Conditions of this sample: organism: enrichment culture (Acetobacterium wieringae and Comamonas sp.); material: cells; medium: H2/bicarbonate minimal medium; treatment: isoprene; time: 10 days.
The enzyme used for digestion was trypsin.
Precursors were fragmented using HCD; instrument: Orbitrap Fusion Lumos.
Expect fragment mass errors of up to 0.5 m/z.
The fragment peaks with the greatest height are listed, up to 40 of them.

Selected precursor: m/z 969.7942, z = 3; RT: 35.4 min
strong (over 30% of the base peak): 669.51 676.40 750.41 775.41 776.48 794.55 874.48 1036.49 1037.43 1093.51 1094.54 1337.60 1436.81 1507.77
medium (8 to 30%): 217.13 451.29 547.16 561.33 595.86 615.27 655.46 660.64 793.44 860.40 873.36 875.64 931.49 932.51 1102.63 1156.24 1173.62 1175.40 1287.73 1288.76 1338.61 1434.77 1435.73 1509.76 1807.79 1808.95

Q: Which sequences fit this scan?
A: HGFDGTSGNYGPFVAINANNVVDQTGQK
Confidence in the match: 0.99

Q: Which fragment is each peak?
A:
y4++ 217.13
b11++ 547.16
y5+ 561.33
b12++ 595.86
b6+ 615.27
b13++ 669.51
y6+ 676.40
y7+ 775.41
y7+ M+1 776.48
b9+ 873.36
y8+ 874.48
y8+ M+1 875.64
b10+ 1036.49
b11+ 1093.51
b11+ M+1 1094.54
y10+ 1102.63
y11+ 1173.62
y12+ 1287.73
b13+ 1337.60
b13+ M+1 1338.61
b14+ 1436.81
b15+ 1507.77